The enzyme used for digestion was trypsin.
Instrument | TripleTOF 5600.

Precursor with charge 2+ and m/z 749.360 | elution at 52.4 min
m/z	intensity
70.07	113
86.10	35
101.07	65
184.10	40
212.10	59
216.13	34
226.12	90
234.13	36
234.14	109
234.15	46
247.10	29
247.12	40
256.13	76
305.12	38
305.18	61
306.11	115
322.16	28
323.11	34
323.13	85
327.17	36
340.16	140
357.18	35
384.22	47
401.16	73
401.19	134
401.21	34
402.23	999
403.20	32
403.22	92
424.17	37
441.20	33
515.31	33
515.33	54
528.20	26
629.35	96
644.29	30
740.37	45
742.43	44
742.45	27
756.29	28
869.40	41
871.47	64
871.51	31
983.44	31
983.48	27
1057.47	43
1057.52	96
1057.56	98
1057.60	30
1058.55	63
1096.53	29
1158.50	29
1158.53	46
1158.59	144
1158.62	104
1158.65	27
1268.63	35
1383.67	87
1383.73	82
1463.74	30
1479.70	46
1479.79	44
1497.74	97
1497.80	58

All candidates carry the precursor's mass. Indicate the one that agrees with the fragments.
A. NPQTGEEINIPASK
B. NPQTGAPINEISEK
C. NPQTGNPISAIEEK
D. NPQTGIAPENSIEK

A
Matched b and y ions: 17 for A, 6 for B, 6 for C and 6 for D.

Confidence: almost certain, 99%
Peak annotations:
immonium P	70.07
immonium L/I	86.10
immonium Q	101.07
a2+	184.10
b2+	212.10
y2-H2O+	216.13
int(PQ)	226.12
y2+	234.14
int(PAS)	256.13
y3+	305.18
b3-H2O+	322.16
b3-NH3+	323.13
b3+	340.16
int(EIN)	357.18
y4-H2O+	384.22
y4+	402.23
b4-NH3+	424.17
b4+	441.20
y5+	515.33
y6+	629.35
precursor-H2O++	740.37
y7+	742.45
b7+	756.29
b8+	869.40
y8+	871.47
b9+	983.44
y9-NH3+	983.48
y10+	1057.56
y10+ 13C	1058.55
b10+	1096.53
y11+	1158.59
y12-H2O+	1268.63
y13+	1383.73
precursor+	1497.74